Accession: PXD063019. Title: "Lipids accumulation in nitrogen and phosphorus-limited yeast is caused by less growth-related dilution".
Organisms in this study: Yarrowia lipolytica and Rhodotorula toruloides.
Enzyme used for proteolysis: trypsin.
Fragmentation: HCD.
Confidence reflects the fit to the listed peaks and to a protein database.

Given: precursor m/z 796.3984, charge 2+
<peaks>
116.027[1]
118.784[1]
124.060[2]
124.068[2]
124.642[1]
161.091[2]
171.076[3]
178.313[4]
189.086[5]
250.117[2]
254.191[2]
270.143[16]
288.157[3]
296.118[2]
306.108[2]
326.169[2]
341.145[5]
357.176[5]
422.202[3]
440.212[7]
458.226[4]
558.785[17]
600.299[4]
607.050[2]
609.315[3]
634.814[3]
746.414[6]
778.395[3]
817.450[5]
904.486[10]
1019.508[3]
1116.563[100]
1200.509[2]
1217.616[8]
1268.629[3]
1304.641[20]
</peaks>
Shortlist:
1. STVSTPDSASQATLAR | confident, 99%
Mods: none
Theoretical neutral mass: 1590.7849 Da
Error: -1.7 ppm
Bonds covered: 8 of 15
Residues the ladder does not order: S1-T2, S10-R16
Fragment assignments:
<peaks>
116.027[1] n/a
118.784[1] n/a
124.060[2] n/a
124.068[2] n/a
124.642[1] n/a
161.091[2] a2
171.076[3] b2-H2O
178.313[4] n/a
189.086[5] b2
250.117[2] n/a
254.191[2] n/a
270.143[16] b3-H2O
288.157[3] b3
296.118[2] n/a
306.108[2] n/a
326.169[2] n/a
341.145[5] n/a
357.176[5] b4-H2O
422.202[3] n/a
440.212[7] n/a
458.226[4] b5-H2O
558.785[17] y11++
600.299[4] y12-H2O++
607.050[2] n/a
609.315[3] y12++
634.814[3] n/a
746.414[6] y7
778.395[3] n/a
817.450[5] y8
904.486[10] y9
1019.508[3] y10
1116.563[100] y11
1200.509[2] n/a
1217.616[8] y12
1268.629[3] n/a
1304.641[20] y13
</peaks>